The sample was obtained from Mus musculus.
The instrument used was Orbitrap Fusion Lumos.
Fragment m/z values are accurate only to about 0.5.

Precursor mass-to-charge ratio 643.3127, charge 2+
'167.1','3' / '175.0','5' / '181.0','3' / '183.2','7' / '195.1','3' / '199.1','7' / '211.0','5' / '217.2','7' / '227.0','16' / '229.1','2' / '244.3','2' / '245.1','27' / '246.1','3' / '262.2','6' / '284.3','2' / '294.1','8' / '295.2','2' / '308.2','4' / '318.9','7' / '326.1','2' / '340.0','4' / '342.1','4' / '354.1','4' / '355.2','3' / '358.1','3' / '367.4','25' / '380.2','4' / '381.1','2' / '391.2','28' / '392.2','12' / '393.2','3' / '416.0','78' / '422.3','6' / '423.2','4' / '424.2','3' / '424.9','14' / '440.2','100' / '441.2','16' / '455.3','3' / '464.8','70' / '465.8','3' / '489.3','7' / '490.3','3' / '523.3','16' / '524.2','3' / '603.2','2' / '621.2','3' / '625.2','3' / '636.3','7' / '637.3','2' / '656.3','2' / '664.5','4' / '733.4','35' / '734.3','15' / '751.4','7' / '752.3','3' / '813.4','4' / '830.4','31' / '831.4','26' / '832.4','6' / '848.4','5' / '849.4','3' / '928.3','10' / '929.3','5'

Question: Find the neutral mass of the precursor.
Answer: The expression (m/z − 1.00728) × 2 evaluates to 1284.611 Da.

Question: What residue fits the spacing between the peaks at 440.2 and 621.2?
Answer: The residue matching the gap of 181.0 is threonine (T) with phosphorylation, residue mass 181.0.

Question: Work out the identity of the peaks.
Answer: y1 +R = 175.0 | y2 +A = 246.1 | y4 +PP = 440.2 | y5 +T[Phospho] = 621.2 | y6 +L = 734.3 | y7 +P = 831.4 | y8 +P = 928.3 | y8++ = 464.8 | b2 +ED = 245.1 | b3 +L = 358.1 | b4 +P = 455.3 | y2-NH3 = 229.1 | y3-NH3 = 326.1 | y4-H2O = 422.3 | y5-H3PO4 = 523.3 | y5-H2O = 603.2 | y6-H3PO4 = 636.3 | y7-H3PO4 = 733.4 | y7-H2O = 813.4 | y7-H3PO4++ = 367.4 | y8-H3PO4 = 830.4 | b2-H2O = 227.0 | y8-H3PO4++ or y7++ = 416.0 | y4 isotope = 441.2 | y7 isotope = 832.4 | y8 isotope = 929.3

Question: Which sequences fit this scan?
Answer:
* EDLPPLT[Phospho]PPAR - firm, 99%

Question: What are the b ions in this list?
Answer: b2, b3 and b4.

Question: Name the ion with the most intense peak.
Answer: Identity of m/z 440.2: y4 - the last 4 residues (PPAR), charge 1+.

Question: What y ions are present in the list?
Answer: y1, y2, y4, y5, y6, y7 and y8.